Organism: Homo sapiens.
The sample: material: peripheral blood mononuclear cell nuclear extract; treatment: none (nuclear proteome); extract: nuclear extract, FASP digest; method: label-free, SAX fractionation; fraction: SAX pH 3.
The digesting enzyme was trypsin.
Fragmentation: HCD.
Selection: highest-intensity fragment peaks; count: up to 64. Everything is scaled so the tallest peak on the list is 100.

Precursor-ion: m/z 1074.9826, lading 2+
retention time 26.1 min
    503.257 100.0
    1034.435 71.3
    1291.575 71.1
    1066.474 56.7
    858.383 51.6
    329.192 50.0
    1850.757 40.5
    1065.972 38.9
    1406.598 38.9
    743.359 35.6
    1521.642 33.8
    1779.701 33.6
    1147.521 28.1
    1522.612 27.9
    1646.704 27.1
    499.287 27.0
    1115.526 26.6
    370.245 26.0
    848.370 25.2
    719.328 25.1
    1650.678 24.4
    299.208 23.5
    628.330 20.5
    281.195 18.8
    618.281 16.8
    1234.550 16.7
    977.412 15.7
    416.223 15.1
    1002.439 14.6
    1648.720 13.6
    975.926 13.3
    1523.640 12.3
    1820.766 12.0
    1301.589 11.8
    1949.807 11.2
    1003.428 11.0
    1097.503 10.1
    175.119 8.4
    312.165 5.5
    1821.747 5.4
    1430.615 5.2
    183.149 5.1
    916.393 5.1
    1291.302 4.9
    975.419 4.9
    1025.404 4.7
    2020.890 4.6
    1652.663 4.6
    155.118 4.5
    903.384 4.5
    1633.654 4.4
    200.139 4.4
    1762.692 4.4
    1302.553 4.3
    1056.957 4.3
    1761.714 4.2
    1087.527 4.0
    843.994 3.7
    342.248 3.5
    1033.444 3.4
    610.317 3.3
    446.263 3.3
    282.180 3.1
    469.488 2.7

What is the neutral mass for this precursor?
Result 2147.951 Da; calc: (m/z − 1.00728) × 2.

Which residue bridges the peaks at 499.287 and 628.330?
The peaks are 129.043 apart, matching glutamate (E) with residue mass 129.043.

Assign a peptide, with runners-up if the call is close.
KAVAEEDN[Deamidated]GSIGEETDSSPGR [confident, 99%]

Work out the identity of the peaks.
175.12 → y1
329.19 → y3
416.22 → y4
503.26 → y5
618.28 → y6
719.33 → y7
848.37 → y8
977.41 → y9
1034.44 → y10
1147.52 → y11
1234.55 → y12
1291.58 → y13
1406.60 → y14
1521.64 → y15
1650.68 → y16
1779.70 → y17
1850.76 → y18
1949.81 → y19
975.42 → y19(2+)
2020.89 → y20
200.14 → b2
299.21 → b3
370.25 → b4
499.29 → b5
628.33 → b6
743.36 → b7
858.38 → b8
1002.44 → b10
1115.53 → b11
1301.59 → b13
1430.62 → b14
1646.70 → b16
1820.77 → b18
312.17 → y3-NH3
1633.65 → y16-NH3
1761.71 → y17-H2O
1762.69 → y17-NH3
281.20 → b3-H2O
282.18 → b3-NH3
610.32 → b6-H2O
1097.50 → b11-H2O
342.25 → a4
1087.53 → a11
1065.97 → parent-H2O(2+)
1066.47 → parent-NH3(2+)

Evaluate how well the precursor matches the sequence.
The error is +2.4 ppm, given a calculated m/z of 1074.9800.

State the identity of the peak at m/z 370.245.
The signal at m/z 370.245 is annotated b4: the first 4 residues (KAVA), charge 1+.